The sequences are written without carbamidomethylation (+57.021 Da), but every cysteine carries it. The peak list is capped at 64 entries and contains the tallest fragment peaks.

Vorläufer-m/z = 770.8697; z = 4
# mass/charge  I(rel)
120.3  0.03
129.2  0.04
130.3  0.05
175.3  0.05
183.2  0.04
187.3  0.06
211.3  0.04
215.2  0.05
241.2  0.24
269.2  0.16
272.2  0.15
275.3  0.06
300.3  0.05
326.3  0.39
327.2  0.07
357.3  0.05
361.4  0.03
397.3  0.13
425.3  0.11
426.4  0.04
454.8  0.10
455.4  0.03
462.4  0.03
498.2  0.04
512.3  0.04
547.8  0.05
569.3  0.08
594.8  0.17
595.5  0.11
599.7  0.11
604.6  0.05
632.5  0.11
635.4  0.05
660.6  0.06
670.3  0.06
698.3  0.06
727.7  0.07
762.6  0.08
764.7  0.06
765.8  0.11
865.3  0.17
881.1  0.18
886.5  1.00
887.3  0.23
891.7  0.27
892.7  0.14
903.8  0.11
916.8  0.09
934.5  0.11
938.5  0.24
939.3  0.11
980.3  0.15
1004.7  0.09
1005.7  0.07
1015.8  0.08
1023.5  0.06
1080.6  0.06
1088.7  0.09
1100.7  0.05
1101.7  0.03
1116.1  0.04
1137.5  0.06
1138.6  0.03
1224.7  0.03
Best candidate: (+26.02)-ELGVPIVM(+15.99)HDYLTGGFTANTSLSHYCR
Posterior probability: 75%
Also possible: (+26.02)-ELGVPIVMH(+15.99)DYLTGGFTANTSLSHYCR (5%); (+26.02)-ELGVP(+15.99)IVMHDYLTGGFTANTSLSHYCR (5%)
Localization is not certain.
Protein match: Ribulose bisphosphate carboxylase large chain (rbcL, O03042) | Protein positions: 259-285 | Organism: Arabidopsis thaliana
Peak annotations (top candidate): 175.3 = y(1)+, 498.2 = y(3)+, 1023.5 = y(8)+, 512.3 = y(8)++, 1137.5 = y(9)+, 569.3 = y(9)++, 1100.7 = y(19)++, 938.5 = y(25)+++, 269.2 = b(2)+, 326.3 = b(3)+, 425.3 = b(4)+, 241.2 = a(2)+, 397.3 = a(4)+, 886.5 = b(16)++ or y(23)+++, 120.3 = immonium F, 426.4 = b(4)+ M+1, 1138.6 = y(9)+ M+1

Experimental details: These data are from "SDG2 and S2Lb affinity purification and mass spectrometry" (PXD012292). The sample was obtained from Arabidopsis thaliana. Conditions of this sample: material: seedlings; time: 10 days old. For digestion, trypsin was used. Spectra were acquired on Orbitrap Fusion. Expect fragment mass errors of up to 0.5 m/z.